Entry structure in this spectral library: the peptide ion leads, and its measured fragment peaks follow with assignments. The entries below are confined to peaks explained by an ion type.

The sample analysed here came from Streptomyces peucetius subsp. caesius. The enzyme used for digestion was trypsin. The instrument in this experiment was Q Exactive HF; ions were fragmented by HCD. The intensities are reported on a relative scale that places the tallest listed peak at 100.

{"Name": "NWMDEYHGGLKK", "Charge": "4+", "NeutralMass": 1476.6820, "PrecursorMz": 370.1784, "mz": [102.055,104.053,110.072,129.102,130.086,136.076,147.113,159.092,223.157,273.135,301.128,320.202,401.732,502.335,523.766,639.390], "I": [7,13,40,100,41,26,41,17,7,15,8,9,8,13,8,9], "annotation": ["immonium E","immonium M","immonium H","y1-H2O","y1-NH3","immonium Y","y1","immonium W","y4^2","a2","b2","y6^2","y7^2","y5","y9^2","y6"]}
Match confidence: almost certain, 99%

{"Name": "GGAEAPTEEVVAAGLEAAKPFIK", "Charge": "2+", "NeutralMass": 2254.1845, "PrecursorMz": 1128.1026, "mz": [186.087,199.108,201.087,245.129,260.197,272.124,297.119,310.140,315.130,328.151,358.172,358.211,386.167,457.192,504.318,556.260,632.414,655.330,703.451,774.489,903.538,935.525,936.022,941.421,1073.638,1144.672,1215.710,1314.782,1413.847,1542.885,1870.046], "I": [27,15,24,22,14,17,27,21,20,24,15,14,21,54,100,47,26,21,13,19,13,13,22,13,60,48,68,57,29,23,49], "annotation": ["b3","internal PT","internal AE","internal PF","y2","internal AEA","b4-H2O","internal PTE-H2O","b4","internal PTE","a5","internal PFI","b5","internal PTEE","y4","internal PTEEV","y5","internal PTEEVV","y6","y7","y8","y18^2","y18^2+i","b10","y10","y11","y12","y13","y14","y15","y18"]}
Match confidence: almost certain, 99%